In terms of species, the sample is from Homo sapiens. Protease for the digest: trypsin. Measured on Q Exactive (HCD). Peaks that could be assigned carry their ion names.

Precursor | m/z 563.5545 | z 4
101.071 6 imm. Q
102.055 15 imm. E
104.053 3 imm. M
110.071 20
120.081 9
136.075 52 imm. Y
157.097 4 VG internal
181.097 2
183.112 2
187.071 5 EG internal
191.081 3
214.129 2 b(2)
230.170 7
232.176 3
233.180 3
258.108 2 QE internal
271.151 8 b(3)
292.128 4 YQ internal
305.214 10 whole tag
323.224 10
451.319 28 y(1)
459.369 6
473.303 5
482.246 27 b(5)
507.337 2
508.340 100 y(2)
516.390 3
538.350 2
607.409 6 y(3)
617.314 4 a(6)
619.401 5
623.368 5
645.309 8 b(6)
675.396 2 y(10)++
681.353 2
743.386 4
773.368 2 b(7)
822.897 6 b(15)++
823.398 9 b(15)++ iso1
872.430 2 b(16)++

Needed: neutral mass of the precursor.
2250.189 Da, from (m/z − 1.00728) × 4.

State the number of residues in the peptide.
Residue count: 18.

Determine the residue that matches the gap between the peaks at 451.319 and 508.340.
Observed 57.021, residue mass 57.021, matched to glycine (G).

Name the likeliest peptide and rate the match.
RGGPNYQEGLRVMGEVGK(+304.21) (prob. 0.99)

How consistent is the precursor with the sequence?
Theory gives m/z 563.5539; the error is then +1.1 ppm.

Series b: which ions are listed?
b2, b3, b5, b6, b7, b15 and b16.